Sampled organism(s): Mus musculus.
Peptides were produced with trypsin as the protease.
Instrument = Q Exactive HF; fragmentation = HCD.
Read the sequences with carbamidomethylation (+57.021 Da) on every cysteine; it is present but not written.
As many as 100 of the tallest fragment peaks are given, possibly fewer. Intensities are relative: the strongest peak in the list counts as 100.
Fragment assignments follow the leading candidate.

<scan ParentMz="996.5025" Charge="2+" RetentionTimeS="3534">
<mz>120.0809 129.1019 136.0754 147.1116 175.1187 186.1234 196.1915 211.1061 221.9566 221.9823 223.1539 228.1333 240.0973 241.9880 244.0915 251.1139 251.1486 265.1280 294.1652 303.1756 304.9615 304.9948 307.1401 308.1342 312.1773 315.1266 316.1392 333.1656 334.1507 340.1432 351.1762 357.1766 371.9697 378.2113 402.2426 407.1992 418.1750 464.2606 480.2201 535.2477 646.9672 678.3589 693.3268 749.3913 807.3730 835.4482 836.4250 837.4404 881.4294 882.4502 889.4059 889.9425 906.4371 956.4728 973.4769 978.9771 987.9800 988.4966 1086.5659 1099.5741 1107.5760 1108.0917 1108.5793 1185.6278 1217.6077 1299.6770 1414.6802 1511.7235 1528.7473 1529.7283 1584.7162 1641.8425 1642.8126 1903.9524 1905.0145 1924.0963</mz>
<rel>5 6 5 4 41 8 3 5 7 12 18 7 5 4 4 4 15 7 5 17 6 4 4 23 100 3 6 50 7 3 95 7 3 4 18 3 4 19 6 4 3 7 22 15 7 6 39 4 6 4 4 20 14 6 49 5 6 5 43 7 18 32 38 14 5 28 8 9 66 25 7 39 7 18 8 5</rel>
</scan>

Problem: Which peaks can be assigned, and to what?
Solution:
175.1187  y1
303.1756  y3
402.2426  y4
678.3589  y6
749.3913  y7
836.4250  y8
973.4769  y9
1086.5659  y10
1185.6278  y11
1299.6770  y12
1414.6802  y13
1528.7473  y14
1641.8425  y15
889.9425  y16^2+
351.1762  b3
464.2606  b4
693.3268  b6
807.3730  b7
906.4371  b8
1511.7235  y14-NH3
881.4294  y16-NH3^2+
333.1656  b3-H2O
334.1507  b3-NH3
889.4059  b8-NH3
186.1234  a2
987.9800  p-NH3^2+
223.1539  int(HI-CO)
228.1333  int(IN)
251.1486  int(HI)
357.1766  int(EVGA)
480.2201  int(HIND)
120.0809  imm. F

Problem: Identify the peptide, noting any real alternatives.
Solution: NVHINDNVLHSAFEVGAR
Probability: 99%
Alternative assignments: none found

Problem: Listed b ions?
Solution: b3, b4, b6, b7 and b8.

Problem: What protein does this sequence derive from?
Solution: GDP-L-fucose synthase (Gfus, P23591), residues 90 to 107.

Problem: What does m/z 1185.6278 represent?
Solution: Ion y11 is the peak at m/z 1185.6278: the last 11 residues (VLHSAFEVGAR), charge 1+.